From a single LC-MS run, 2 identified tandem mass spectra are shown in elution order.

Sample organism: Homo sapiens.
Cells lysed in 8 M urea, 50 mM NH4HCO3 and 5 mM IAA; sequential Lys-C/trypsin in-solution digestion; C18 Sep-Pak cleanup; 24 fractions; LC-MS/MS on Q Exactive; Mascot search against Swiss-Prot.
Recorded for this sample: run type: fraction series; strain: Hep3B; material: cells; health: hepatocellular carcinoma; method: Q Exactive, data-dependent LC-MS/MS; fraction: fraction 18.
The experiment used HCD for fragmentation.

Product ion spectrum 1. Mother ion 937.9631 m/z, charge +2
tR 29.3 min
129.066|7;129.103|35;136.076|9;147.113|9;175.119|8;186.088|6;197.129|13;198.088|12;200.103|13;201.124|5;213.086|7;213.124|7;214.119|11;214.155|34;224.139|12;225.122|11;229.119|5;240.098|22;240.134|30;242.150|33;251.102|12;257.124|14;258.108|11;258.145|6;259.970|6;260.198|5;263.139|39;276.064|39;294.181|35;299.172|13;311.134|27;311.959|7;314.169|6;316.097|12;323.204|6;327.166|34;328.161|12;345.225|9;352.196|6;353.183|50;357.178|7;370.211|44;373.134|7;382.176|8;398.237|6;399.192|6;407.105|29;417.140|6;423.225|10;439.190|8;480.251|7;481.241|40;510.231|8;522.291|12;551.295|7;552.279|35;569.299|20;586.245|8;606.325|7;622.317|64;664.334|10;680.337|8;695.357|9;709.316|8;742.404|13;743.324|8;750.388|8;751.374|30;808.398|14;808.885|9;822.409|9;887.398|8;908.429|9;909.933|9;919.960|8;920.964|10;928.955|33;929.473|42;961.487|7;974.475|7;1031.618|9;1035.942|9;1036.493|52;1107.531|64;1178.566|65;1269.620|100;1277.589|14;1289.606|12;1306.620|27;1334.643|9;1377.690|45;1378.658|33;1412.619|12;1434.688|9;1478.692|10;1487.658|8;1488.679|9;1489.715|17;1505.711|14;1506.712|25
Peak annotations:
ion	m/z
y(2)	294.181
y(3)	423.225
y(4)	522.291
y(7)	908.429
y(9)	1036.493
y(10)	1107.531
y(11)	1178.566
y(12)	1306.620
y(13)	1377.690
y(14)	1505.711
b(2)	242.150
b(3)	370.211
b(5)	569.299
y(9)-NH3++	510.231
y(12)-NH3	1289.606
y(14)-NH3	1488.679
y(15)-H2O++	808.398
y(15)-NH3++	808.885
b(2)-H2O	224.139
b(2)-NH3	225.122
b(3)-H2O	352.196
b(3)-NH3	353.183
b(4)-H2O	480.251
b(4)-NH3	481.241
b(5)-H2O	551.295
b(5)-NH3	552.279
b(6)-NH3	680.337
b(7)-H2O	750.388
b(7)-NH3	751.374
b(8)-NH3	822.409
b(14)-H2O	1434.688
a(2)	214.155
precursor-H2O++	928.955
internal AG	129.066
internal QA	200.103
internal EV-CO	201.124
internal EV	229.119
internal EQ-H2O	240.098
internal EK-H2O	240.134
internal QQ	257.124
internal EQ	258.108
internal EK	258.145
internal QQA	328.161
internal QEV	357.178
y(14) isotope	1506.712
ID: QLQQAQAAGAEQEVEKF, probability 0.99
Elemental formula: C80H127N23O29 | Error: -2.9 ppm | Cleavages seen: 11 of 16

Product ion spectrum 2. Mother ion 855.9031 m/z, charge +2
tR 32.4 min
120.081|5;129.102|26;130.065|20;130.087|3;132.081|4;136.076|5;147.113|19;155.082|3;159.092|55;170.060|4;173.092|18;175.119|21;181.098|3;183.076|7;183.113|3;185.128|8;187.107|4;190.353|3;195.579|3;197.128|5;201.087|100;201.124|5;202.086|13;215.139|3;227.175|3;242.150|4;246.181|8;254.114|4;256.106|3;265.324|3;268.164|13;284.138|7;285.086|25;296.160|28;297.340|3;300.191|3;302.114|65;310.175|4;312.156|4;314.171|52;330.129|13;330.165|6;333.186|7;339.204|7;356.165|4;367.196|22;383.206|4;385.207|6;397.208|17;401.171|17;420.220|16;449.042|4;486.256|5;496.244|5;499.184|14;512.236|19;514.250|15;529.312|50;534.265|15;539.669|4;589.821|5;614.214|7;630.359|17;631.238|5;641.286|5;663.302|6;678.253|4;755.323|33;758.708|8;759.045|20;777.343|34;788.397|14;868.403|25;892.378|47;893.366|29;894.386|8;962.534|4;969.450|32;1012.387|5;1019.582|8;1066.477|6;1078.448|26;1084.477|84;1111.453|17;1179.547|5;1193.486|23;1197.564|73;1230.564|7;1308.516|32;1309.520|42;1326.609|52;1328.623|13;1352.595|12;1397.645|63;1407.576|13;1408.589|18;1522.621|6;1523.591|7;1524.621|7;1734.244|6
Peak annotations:
ion	m/z
y(1)	147.113
y(2)	310.175
y(3)	397.208
y(4)	512.236
y(6)	755.323
y(7)	868.403
y(8)	969.450
y(9)	1084.477
y(10)	1197.564
y(11)	1326.609
y(12)	1397.645
b(2)	201.087
b(3)	314.171
b(4)	385.207
b(5)	514.250
y(1)-H2O	129.102
y(1)-NH3	130.087
y(9)-H2O	1066.477
y(10)-H2O	1179.547
b(2)-H2O	183.076
b(3)-H2O	296.160
b(4)-H2O	367.196
b(5)-H2O	496.244
a(2)	173.092
a(5)	486.256
internal AI	185.128
internal TL-H2O	197.128
internal TL	215.139
internal LDT-H2O	312.156
internal LDT	330.165
immonium Y	136.076
ID: EAIAELDTLNEDSYK, probability 0.99
Elemental formula: C73H115N17O30 | Error: -4.6 ppm | Cleavages seen: 12 of 14
Probable second peptide in the scan: WDVDDWDNENSSAR (2+), giving y(1) 175.119, b(2) 302.114, y(3) 333.186, y(4) 420.220, y(5) 534.265, b(5) 631.238, y(6) 663.302, y(8) 892.378, y(9) 1078.448, y(10) 1193.486, y(11) 1308.516, y(12) 1407.576